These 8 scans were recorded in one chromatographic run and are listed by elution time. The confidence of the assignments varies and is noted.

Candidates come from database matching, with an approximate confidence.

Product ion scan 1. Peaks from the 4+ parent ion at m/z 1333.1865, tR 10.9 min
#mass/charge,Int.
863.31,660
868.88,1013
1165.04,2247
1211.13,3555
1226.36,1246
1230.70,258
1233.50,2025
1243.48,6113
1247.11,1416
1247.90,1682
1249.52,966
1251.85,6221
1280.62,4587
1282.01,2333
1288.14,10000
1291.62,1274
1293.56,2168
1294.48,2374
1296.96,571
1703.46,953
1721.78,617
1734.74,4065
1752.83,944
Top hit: no confident match

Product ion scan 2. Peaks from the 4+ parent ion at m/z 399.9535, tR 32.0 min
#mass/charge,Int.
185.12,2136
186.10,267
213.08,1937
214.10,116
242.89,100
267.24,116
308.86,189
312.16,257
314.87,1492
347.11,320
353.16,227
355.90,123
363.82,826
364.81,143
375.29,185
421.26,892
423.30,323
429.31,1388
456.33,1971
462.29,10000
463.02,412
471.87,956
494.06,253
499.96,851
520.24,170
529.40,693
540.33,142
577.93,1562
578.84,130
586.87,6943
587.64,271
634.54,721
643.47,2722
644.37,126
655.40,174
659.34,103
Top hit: ELMSPPDATQAAPLR (unlikely)
Ion assignments: y4 (456.33) | b8++ (421.26) | y9++ or b9++ (471.87)

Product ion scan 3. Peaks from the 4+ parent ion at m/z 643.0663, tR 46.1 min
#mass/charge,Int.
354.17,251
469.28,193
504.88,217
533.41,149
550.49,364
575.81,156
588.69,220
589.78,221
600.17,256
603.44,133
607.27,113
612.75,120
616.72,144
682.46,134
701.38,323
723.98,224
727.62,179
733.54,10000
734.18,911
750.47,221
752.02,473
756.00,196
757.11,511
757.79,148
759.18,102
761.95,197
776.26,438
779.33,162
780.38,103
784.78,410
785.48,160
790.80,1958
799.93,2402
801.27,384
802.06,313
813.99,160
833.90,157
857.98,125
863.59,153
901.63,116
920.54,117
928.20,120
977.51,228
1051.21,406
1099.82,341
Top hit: ATAGAPPDSSLVTYELHSRPEQDK (confident)
Ion assignments: y12++ (752.02) | y13++ +V (801.27) | y18++ (1051.21) | y19++ +P (1099.82) | y19+++ (733.54) | y20+++ +A (757.11) | y21+++ +G (776.26) | y22+++ +A (799.93) | b19++ (977.51) | b5-H2O (354.17) | b9-H2O (750.47)

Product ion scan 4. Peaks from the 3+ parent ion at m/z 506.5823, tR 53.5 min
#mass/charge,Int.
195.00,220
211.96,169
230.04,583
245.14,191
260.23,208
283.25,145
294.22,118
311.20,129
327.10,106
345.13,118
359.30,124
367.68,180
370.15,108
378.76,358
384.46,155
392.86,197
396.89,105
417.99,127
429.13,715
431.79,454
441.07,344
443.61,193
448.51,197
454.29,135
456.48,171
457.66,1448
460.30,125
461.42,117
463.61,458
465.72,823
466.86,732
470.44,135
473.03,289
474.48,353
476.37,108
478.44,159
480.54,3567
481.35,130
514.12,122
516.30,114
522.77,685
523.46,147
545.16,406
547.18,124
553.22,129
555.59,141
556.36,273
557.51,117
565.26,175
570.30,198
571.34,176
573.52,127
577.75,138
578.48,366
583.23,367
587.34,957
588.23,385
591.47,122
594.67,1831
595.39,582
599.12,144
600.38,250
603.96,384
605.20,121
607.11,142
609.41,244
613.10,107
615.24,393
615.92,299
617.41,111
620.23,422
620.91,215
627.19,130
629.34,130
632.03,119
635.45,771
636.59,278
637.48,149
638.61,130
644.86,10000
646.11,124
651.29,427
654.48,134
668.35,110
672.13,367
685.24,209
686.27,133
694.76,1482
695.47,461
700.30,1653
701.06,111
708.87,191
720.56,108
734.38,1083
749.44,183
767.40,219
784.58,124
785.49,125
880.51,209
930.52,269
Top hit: no confident match

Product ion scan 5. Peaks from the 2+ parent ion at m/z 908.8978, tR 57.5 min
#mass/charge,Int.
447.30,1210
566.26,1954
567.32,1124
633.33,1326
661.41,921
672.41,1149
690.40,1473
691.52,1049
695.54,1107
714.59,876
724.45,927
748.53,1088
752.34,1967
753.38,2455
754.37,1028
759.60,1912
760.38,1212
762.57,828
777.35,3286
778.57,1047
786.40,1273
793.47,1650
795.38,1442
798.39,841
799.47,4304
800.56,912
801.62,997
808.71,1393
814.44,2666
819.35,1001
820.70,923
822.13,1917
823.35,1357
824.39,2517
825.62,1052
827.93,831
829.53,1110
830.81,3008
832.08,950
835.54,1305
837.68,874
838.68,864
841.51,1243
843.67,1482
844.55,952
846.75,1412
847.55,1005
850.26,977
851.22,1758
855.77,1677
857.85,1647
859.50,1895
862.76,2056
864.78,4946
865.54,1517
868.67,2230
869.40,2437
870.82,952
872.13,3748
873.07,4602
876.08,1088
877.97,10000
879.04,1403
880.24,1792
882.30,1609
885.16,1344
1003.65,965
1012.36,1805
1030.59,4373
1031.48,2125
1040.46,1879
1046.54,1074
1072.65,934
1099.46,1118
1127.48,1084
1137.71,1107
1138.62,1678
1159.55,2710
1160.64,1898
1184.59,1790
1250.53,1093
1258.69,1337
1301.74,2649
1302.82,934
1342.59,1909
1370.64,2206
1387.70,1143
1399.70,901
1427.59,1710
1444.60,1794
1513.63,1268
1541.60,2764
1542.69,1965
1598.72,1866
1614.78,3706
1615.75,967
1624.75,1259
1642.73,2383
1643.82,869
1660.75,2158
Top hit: unknown

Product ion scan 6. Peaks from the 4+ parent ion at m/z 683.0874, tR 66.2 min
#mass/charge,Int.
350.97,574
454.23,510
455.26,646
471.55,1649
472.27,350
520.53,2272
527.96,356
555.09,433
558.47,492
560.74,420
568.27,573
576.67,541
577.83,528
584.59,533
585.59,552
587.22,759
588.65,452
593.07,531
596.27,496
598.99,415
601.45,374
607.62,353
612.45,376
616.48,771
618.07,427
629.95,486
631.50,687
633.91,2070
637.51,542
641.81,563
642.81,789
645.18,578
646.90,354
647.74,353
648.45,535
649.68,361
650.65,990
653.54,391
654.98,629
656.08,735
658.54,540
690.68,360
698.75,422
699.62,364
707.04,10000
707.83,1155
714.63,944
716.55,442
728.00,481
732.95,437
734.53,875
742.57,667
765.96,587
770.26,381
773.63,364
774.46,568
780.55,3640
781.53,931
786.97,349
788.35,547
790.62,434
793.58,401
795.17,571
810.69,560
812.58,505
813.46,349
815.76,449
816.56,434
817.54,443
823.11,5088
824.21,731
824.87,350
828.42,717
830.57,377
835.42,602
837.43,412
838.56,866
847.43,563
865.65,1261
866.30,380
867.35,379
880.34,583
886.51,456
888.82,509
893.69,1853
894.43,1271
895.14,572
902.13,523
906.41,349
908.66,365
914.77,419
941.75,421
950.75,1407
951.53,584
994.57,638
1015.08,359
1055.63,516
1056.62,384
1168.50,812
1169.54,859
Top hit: none found

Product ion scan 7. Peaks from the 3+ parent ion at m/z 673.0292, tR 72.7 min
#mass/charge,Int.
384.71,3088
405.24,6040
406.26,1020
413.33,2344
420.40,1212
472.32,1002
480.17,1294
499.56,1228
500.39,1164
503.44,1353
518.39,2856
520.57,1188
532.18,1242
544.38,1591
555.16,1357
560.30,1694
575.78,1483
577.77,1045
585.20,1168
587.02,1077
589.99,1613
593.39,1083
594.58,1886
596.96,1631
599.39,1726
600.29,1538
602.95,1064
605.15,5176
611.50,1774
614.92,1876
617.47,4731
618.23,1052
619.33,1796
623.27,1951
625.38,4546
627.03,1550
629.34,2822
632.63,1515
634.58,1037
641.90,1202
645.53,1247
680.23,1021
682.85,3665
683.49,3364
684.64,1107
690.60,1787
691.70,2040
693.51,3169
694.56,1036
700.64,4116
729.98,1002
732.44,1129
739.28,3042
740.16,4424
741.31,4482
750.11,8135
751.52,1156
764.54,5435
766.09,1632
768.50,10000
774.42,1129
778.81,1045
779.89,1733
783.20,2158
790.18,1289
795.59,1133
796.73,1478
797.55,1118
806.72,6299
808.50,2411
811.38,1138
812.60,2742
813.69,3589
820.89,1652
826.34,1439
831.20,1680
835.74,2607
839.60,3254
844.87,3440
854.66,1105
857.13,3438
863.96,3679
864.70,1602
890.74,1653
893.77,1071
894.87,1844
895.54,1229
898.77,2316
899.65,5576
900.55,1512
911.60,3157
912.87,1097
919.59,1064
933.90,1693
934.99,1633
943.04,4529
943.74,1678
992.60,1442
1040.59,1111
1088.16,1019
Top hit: KEDLVFIFWAPENAPLK (unlikely)
Ion assignments: y7 (768.50) | y8 +A (839.60) | y8++ (420.40) | y10++ +FW (587.02) | b5 (585.20) | b6 +F (732.44) | b8 +IF (992.60) | b9++ +W (589.99) | b10++ +A (625.38) | b13++ +PEN (795.59) | b14++ +A (831.20)

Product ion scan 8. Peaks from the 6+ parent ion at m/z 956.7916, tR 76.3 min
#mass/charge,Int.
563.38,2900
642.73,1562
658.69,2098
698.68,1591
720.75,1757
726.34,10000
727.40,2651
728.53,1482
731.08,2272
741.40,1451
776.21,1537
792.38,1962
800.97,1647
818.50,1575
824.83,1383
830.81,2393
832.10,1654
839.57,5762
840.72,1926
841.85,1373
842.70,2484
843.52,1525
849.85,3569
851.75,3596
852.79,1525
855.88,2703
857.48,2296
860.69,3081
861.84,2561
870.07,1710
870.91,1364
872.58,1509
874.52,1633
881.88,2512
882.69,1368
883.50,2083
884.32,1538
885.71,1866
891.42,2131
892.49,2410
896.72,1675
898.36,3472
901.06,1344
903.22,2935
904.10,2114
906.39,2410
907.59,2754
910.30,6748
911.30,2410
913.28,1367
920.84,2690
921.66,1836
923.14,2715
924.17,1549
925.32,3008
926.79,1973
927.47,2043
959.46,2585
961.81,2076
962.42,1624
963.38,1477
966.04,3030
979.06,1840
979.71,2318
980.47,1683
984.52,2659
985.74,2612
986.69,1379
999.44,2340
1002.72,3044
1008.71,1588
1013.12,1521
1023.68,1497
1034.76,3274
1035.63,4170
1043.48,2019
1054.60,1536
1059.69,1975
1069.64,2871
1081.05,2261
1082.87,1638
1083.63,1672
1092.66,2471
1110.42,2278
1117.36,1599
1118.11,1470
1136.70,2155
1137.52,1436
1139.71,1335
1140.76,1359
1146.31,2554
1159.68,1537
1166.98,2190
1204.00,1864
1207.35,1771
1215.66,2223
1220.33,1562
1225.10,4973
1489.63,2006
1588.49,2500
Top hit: not identified

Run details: Organisms in this study: Mus musculus and Rattus norvegicus. Recorded for this sample: method: Orbitrap Elite, nanoLC-MS/MS, CID top-10, positive; genotype: wild type; treatment: affinity purification with anti-GluA1-4 antibody mix. Peptides were produced with trypsin as the protease. The spectra were recorded with CID fragmentation. The fragment scans are low resolution (about ±0.5 m/z).